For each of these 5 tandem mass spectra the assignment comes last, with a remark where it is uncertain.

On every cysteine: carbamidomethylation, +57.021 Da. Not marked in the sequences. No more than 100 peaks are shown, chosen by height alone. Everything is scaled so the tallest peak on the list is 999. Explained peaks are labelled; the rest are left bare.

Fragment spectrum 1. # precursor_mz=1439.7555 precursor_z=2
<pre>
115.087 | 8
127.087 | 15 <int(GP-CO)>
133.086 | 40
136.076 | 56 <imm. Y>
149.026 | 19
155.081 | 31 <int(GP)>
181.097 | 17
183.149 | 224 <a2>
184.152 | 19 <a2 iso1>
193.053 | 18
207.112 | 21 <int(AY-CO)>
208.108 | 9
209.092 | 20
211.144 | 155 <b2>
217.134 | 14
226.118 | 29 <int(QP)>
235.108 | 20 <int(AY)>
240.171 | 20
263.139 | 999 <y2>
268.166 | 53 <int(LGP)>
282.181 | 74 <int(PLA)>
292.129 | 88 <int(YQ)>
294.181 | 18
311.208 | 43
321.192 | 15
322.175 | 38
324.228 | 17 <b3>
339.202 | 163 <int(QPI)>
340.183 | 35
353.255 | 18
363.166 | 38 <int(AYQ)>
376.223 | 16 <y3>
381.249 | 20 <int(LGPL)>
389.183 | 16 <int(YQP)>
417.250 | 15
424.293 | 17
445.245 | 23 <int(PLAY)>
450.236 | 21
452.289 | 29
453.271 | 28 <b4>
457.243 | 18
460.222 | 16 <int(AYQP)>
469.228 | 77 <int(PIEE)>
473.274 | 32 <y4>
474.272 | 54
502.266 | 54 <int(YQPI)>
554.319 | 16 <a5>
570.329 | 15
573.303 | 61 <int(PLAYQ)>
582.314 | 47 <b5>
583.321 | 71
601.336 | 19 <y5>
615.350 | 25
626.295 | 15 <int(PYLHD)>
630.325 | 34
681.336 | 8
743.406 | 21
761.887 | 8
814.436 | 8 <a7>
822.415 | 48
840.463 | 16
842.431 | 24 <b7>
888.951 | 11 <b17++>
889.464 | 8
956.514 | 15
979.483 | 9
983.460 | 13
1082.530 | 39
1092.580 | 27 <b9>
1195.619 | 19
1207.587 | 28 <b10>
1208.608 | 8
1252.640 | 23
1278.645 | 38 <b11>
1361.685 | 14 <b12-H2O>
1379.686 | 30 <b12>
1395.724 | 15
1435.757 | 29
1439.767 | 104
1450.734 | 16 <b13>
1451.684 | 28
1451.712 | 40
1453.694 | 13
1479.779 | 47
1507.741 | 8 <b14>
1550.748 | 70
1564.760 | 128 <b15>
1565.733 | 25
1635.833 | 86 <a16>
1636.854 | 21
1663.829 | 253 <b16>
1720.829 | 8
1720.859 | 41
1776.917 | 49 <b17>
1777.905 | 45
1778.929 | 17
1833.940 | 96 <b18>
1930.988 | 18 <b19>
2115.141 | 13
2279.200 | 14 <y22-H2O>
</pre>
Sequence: LPIEEPYLHDATAGGVLGPLAYQPIPF (confident, 99%)
Calculated mass: 2877.4953 Da | Share of listed intensity explained: 70%

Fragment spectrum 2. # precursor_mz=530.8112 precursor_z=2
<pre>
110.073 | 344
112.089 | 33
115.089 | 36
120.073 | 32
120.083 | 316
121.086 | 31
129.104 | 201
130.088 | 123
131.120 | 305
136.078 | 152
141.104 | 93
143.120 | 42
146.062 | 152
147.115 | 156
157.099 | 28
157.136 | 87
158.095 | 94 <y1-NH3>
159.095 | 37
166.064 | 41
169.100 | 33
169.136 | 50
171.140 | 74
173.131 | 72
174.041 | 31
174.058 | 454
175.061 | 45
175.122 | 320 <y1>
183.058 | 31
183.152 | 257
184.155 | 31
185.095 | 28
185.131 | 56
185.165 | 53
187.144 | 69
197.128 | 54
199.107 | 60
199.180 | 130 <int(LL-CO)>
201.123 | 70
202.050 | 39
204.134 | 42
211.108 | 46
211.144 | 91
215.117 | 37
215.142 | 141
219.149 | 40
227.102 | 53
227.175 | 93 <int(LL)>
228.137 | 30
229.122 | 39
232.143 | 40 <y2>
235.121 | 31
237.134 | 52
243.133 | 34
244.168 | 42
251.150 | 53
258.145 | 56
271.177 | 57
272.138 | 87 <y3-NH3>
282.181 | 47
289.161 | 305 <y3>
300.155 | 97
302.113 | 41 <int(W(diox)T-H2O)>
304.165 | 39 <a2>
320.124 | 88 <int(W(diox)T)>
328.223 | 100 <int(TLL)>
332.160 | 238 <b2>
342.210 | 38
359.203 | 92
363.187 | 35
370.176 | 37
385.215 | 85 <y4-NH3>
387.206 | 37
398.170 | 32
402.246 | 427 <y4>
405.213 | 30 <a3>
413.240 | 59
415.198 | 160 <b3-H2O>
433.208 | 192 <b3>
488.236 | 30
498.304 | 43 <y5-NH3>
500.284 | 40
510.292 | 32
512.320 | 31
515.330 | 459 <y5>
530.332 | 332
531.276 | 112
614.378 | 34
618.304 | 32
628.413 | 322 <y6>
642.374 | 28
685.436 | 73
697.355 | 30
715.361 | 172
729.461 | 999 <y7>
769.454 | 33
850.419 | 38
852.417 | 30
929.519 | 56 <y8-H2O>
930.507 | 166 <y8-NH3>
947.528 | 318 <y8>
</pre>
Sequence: IW(diox)TLLLGGR (probable, 90%)
Calculated mass: 1059.6077 Da | Share of listed intensity explained: 44%

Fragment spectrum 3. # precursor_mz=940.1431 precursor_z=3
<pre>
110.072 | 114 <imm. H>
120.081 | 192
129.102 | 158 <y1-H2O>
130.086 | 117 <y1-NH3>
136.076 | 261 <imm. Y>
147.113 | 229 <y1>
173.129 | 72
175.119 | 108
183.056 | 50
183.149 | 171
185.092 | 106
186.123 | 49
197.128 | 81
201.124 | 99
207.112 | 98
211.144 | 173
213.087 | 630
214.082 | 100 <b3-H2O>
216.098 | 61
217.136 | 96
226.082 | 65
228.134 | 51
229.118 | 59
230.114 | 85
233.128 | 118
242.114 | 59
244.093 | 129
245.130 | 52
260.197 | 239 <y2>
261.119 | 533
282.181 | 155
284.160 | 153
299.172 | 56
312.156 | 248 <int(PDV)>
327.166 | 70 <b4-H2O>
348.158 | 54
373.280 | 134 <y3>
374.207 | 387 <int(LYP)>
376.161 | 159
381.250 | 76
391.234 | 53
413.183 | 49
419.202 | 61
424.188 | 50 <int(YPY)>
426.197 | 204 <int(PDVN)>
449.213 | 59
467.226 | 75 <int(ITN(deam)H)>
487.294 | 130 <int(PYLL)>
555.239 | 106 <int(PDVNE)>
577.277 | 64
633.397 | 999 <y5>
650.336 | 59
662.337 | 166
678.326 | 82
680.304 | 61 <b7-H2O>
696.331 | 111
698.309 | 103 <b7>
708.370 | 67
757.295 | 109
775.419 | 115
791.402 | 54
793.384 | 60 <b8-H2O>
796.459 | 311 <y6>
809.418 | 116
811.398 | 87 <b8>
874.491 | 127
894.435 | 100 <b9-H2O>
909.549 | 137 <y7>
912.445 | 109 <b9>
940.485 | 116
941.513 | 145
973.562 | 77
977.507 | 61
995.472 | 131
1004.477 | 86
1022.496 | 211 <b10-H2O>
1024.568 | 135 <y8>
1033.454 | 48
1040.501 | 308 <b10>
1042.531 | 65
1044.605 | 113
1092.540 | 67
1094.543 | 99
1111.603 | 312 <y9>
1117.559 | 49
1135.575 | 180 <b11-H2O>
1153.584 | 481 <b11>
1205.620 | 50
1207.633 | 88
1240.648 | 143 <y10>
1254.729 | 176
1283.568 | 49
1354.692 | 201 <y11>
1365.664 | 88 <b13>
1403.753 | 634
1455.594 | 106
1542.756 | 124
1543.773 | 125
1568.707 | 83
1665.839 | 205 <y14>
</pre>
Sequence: GSSITN(deam)HLTQIPDVNESDLYPYLLK (probable, 95%)
Calculated mass: 2817.4073 Da | Share of listed intensity explained: 47%

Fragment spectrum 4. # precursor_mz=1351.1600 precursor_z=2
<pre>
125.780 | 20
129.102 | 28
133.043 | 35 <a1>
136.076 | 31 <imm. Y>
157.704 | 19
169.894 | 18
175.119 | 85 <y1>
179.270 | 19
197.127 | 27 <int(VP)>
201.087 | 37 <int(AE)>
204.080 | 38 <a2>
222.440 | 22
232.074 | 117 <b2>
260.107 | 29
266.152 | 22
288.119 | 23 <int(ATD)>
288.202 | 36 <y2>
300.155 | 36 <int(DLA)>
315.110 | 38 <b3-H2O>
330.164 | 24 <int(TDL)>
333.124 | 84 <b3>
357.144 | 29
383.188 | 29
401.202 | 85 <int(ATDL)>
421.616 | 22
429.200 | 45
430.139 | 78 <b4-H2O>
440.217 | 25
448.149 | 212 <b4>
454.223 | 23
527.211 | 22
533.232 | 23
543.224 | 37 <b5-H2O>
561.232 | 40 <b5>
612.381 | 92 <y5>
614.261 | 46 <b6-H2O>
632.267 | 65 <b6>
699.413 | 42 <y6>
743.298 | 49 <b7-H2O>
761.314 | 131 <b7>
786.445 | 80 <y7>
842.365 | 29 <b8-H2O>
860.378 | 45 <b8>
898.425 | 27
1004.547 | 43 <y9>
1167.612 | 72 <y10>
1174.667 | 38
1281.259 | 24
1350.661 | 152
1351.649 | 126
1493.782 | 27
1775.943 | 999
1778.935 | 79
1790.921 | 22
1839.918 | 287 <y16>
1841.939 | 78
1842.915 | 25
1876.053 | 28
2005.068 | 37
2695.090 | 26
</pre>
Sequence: CATDLAEVPSVLM(ox)EYFASSPQVIR at M+2 (confident, 98%)
Calculated mass: 2698.2982 Da | Share of listed intensity explained: 50%

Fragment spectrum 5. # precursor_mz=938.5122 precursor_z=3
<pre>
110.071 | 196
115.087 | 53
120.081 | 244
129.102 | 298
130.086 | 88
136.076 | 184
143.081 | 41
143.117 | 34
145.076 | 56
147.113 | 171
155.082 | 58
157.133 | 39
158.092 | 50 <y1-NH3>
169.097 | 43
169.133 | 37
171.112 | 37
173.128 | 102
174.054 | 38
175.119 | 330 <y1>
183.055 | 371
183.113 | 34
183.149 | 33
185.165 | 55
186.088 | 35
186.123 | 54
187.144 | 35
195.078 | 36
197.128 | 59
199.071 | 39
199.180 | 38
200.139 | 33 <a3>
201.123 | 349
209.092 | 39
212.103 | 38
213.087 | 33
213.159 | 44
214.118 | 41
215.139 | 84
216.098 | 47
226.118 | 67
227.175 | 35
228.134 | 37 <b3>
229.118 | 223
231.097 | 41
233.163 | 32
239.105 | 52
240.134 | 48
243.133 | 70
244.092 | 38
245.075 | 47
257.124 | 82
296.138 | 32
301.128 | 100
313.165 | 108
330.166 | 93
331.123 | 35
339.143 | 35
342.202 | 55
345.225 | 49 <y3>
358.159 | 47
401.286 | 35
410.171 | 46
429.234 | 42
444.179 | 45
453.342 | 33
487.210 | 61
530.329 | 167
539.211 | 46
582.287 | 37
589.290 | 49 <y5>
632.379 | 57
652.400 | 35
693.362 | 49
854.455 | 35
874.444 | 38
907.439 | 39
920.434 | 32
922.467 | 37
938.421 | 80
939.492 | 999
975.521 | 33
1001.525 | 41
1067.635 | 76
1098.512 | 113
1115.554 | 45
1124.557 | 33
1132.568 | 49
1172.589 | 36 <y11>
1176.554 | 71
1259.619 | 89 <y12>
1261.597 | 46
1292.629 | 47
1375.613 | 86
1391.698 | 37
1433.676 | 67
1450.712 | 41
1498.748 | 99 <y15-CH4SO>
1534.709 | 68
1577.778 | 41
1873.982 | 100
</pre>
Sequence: AGVRSPLLRLWGVM(ox)SGGLQLDEDAVR at M+2 (likely, 70%)

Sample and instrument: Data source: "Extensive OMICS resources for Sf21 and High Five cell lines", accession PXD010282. The study covers Spodoptera frugiperda and Trichoplusia ni. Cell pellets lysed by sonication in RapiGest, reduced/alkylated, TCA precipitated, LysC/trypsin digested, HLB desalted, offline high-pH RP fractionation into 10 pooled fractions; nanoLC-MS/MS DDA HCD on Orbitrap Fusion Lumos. The protease used was trypsin. Fragments with a clear isotope pattern were recalculated as singly charged ions.